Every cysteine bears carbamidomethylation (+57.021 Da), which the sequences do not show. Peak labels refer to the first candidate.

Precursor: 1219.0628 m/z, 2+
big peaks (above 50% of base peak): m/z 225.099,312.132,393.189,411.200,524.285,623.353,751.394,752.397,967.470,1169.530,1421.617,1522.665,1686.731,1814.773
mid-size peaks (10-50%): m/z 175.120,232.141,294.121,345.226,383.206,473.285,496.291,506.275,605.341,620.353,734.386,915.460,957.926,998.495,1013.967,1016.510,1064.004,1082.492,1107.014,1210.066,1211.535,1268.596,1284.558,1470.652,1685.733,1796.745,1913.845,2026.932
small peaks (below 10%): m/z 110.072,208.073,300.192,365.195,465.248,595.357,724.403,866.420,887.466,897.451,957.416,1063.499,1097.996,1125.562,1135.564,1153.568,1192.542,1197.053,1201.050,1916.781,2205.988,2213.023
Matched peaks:
175.120: y1
232.141: y2
345.226: y3
473.285: y4
620.353: y5
751.394: y6
866.420: y7
967.470: y8
1082.492: y9
1169.530: y10
1284.558: y11
1421.617: y12
1522.665: y13
1685.733: y14
1814.773: y15
1913.845: y16
957.416: y16^2
2026.932: y17
1013.967: y17^2
1063.499: y18^2
2213.023: y19
1107.014: y19^2
225.099: b2
312.132: b3
411.200: b4
524.285: b5
623.353: b6
752.397: b7
915.460: b8
1016.510: b9
1153.568: b10
1268.596: b11
1470.652: b13
1686.731: b15
2205.988: b19
294.121: b3-18
393.189: b4-18
506.275: b5-18
605.341: b6-18
734.386: b7-18
897.451: b8-18
998.495: b9-18
1135.564: b10-18
383.206: a4
496.291: a5
595.357: a6
724.403: a7
887.466: a8
1210.066: prec-18^2
300.192: SVI internal
110.072: imm(H)
1064.004: y18^2 iso1
Likeliest peptide: SHSVIVEYTHDSDTDMFQIGR, 99%
Molecular formula: C104H157N29O37S
Monoisotopic mass: 2436.1016 Da
Precursor error: +3.9 ppm
Cleavages seen: 19 of 20
Organism: Homo sapiens

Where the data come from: The biological material was derived from Homo sapiens. The peptides come from proteins digested with trypsin. The spectra were recorded with HCD fragmentation.